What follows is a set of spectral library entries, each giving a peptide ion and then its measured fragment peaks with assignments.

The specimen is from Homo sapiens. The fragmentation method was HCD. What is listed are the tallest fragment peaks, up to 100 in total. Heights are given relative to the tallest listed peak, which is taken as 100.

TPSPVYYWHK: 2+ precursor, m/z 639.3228
110.073;22.2% = imm H
120.082;2.9%
129.103;11.3% = y1-H2O
130.087;8.3% = y1-NH3
136.077;8.0% = imm Y
145.098;4.1%
147.114;15.1% = y1
153.104;3.3%
155.083;3.6%
156.078;3.6%
157.099;20.6% = internal PS-CO
169.135;21.3% = internal PV-CO
171.114;50.8% = a2
173.093;3.4%
175.120;4.5%
181.098;4.1% = b2-H2O
185.094;28.3% = internal PS
187.146;4.0%
197.130;15.8% = internal PV
199.109;80.3% = b2
212.105;3.7%
215.140;3.0%
217.084;2.8%
233.130;20.3%
242.116;3.3%
261.126;11.7%
266.164;15.9% = y2-H2O
268.131;14.0% = b3-H2O
284.174;29.6% = y2
286.142;30.6% = b3
324.148;11.3% = internal WH
360.195;7.3% = internal PVY
371.244;9.1%
374.134;3.8%
375.170;22.2%
381.218;3.7% = internal PSPV
404.981;3.3%
405.027;2.9%
409.704;3.2%
452.241;3.8% = y3-H2O
470.256;23.0% = y3
487.210;3.5% = internal YWH
487.751;8.6%
495.267;3.5%
496.758;73.8% = y7++
510.241;4.7%
523.260;10.2% = internal PVYY
525.245;8.0%
525.738;8.4%
531.268;15.8% = y8-H2O++
536.737;3.1%
538.234;8.1%
540.275;34.4% = y8++
544.285;3.0%
545.751;4.3%
552.797;18.7%
563.736;13.6%
567.365;51.3%
576.741;11.7%
579.804;2.8%
581.240;2.8%
581.731;11.1%
582.222;3.0%
585.743;25.5%
588.799;25.5% = y9++
589.290;72.0%
607.756;17.0%
610.288;3.9%
629.843;3.9%
630.233;4.4%
630.325;4.4% = precursor-H2O++
633.318;26.8% = y4
650.278;2.8% = internal YYWH
681.346;4.2%
709.339;8.4% = internal PVYYW
730.433;17.9%
778.371;14.2%
796.383;71.6% = y5
818.402;8.5%
819.416;3.1%
827.459;3.0%
844.476;33.7%
846.401;14.2% = internal PVYYWH
864.413;9.1%
895.453;28.6% = y6
904.356;8.5%
905.425;4.1%
915.424;3.1%
933.434;11.3%
961.493;3.1%
974.507;7.5%
990.492;3.5%
992.507;100.0% = y7
994.497;4.6%
1007.540;13.3%
1061.528;4.8% = y8-H2O
1079.542;48.2% = y8
1104.586;14.5%
1155.588;3.4%
1176.578;7.5%
Confidence: 99%